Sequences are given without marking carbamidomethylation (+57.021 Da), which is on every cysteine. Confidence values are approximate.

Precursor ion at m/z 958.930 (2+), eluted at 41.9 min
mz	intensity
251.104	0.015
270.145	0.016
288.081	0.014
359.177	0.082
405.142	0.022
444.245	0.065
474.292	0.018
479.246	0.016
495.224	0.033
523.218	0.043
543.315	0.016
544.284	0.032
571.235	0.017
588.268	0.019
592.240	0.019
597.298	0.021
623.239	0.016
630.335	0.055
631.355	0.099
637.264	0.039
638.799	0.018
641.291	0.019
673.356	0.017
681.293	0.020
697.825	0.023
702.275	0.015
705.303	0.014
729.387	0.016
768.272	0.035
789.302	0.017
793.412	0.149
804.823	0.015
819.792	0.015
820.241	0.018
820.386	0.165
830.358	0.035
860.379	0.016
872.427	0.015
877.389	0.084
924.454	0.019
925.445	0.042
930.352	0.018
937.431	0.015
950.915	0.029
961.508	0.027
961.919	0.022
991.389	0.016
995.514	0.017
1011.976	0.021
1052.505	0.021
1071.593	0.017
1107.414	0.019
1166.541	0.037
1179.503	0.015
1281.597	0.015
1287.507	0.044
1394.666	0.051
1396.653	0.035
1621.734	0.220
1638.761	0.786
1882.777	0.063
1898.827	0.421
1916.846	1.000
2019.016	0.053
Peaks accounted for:
- 444.245: y4
- 543.315: y5
- 630.335: y6
- 793.412: y7
- 924.454: y8
- 1052.505: y9
- 1166.541: y10
- 697.825: y12^2
- 1638.761: y14
- 877.389: y15^2
- 523.218: b4
- 637.264: b5
- 1287.507: b10
- 1621.734: y14-NH3
- 1107.414: b9-NH3
- 251.104: a2
- 495.224: a4
- 1916.846: p
Suggested sequence: YDPFNNNQMYSVN[Ammonia-loss]SIK
ID confidence: 70%
Precursor neutral mass: 1915.845 Da

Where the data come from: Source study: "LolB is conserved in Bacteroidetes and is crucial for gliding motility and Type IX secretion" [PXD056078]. The specimen is from Flavobacterium johnsoniae. Protease used: trypsin. Run on timsTOF Pro.